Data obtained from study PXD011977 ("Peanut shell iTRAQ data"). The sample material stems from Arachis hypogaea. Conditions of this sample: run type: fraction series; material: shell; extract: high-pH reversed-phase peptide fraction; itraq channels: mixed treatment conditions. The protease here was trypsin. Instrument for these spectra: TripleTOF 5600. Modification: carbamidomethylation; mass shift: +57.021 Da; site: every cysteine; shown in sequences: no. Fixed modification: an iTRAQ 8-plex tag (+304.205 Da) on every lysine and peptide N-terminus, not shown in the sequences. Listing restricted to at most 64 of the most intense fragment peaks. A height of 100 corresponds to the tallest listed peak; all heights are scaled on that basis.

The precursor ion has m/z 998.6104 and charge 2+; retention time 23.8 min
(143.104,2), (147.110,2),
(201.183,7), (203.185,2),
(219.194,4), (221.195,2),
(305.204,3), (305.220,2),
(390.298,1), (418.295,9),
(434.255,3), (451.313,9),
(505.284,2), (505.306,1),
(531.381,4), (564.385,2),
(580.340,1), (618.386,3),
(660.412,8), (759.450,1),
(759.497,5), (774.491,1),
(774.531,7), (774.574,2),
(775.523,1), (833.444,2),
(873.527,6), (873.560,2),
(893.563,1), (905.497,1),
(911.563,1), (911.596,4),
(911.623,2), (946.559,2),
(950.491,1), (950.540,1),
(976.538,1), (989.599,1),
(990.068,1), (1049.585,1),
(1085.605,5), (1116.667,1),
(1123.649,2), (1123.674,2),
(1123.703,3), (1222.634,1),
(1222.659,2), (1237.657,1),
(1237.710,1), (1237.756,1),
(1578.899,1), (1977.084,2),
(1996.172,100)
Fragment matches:
mz,ion
390.298,a1
418.295,b1
451.313,y1
505.306,y6-NH3^2
531.381,b2
660.412,b3
759.497,b4
774.531,y4
873.527,b5
911.596,y5
989.599,parent-H2O^2
990.068,parent-NH3^2
1085.605,b7
1123.674,y7
1222.659,b8
1237.710,y8
1578.899,y11
Plausible peptides: {"ILEVNPDHPIIK": "secure"}
Modifications: only the fixed ones; Elemental formula: C78[13C]14H154N22[15N]2O24; Explained intensity: 29%; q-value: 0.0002